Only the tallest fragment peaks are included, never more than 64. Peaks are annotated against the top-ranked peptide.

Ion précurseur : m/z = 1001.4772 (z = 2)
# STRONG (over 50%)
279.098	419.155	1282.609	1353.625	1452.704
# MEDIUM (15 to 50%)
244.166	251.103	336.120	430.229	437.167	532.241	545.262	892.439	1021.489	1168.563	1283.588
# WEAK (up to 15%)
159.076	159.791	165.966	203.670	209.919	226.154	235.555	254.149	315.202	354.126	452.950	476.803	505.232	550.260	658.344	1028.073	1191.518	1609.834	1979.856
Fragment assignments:
244.166 → y2 +PK
315.202 → y3 +A
430.229 → y4 +D
545.262 → y5 +N[Deamidated]
658.344 → y6 +I
892.439 → y8 +SF
1021.489 → y9 +E
1168.563 → y10 +F
1282.609 → y11 +N
1353.625 → y12 +A
1452.704 → y13 +V
279.098 → b2 +DY
336.120 → b3 +G
437.167 → b4 +T
550.260 → b5 +I
226.154 → y2-18
419.155 → b4-18
532.241 → b5-18
251.103 → a2
159.076 → int(GT)
Proposed peptide: DYGTIVANFESFIN[Deamidated]DAPK [confident, 99%]
Modified residues: deamidation on N14; Elemental formula: C91H132N20O31; Precursor error: +1.6 ppm; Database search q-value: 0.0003; From protein: Tetratricopeptide repeat-like domain-containing protein (B9G79_08960, A0A1Z3N895); Location: 115-132; Taxon: Bdellovibrio bacteriovorus; Stretches of unproven order: D1-Y2, S11-F12, P17-K18

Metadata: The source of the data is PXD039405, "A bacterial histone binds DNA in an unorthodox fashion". Sample conditions: organism: Bdellovibrio bacteriovorus; material: cells; extract: whole cell extract; method: Q Exactive, HCD, 120 min gradient. Digested with trypsin. Fragmentation technique: HCD.